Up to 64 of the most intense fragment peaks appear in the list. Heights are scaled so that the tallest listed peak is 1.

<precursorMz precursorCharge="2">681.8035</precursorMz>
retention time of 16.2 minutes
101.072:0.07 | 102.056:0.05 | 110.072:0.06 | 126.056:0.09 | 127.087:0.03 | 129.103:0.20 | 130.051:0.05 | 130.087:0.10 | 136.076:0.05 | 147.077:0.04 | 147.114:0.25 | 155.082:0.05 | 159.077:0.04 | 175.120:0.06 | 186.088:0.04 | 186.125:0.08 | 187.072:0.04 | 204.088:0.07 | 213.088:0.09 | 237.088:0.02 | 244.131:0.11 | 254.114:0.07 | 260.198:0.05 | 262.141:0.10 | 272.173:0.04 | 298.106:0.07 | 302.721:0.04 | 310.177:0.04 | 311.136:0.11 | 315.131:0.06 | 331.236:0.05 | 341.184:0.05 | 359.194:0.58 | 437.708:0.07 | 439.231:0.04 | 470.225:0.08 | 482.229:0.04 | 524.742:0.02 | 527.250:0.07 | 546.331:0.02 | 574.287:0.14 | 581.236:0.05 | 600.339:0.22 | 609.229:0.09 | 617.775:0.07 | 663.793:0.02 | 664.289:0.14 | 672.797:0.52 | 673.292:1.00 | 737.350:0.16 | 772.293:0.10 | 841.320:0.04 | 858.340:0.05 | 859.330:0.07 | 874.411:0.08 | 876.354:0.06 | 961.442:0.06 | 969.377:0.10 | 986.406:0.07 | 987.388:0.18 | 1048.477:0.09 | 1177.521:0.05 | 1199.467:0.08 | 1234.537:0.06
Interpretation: QGQ[Deamidated]SSHYSQPDK
How sure: secure
Competing matches: n/a
Mods: deamidation on Q3
Molecular formula: C56H83N17O23
Bond coverage: 11 of 11
From protein: Repetin (RPTN, Q6XPR3)
Protein's organism: Homo sapiens
Precursor neutral mass: 1361.592 Da
Residues the ladder does not order: none
Ion assignments: 101.072 [a(1)], 110.072 [imm H], 129.103 [y(1)-H2O], 130.087 [y(1)-NH3], 136.076 [imm Y], 147.114 [y(1)], 159.077 [internal GQ[Deamidated]-CO], 186.088 [b(2)], 187.072 [internal GQ[Deamidated]], 213.088 [internal PD], 244.131 [y(2)-H2O], 262.141 [y(2)], 298.106 [b(3)-NH3], 315.131 [b(3)], 341.184 [y(3)-H2O], 359.194 [y(3)], 437.708 [y(7)^2], 470.225 [y(4)-NH3], 524.742 [y(9)^2], 574.287 [y(5)], 609.229 [b(6)-NH3], 617.775 [y(11)^2], 672.797 [parent-H2O^2], 673.292 [parent-NH3^2], 737.350 [y(6)], 772.293 [b(7)-NH3], 858.340 [b(8)-H2O], 859.330 [b(8)-NH3], 874.411 [y(7)], 876.354 [b(8)], 961.442 [y(8)], 986.406 [b(9)-H2O], 987.388 [b(9)-NH3], 1048.477 [y(9)], 1177.521 [y(10)], 1199.467 [b(11)-NH3], 1234.537 [y(11)]

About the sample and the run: Species of origin: Homo sapiens. Sample details: material: saliva; clinical group: healthy; fraction: 4. Proteolysis was carried out with trypsin. Fragmentation type: HCD.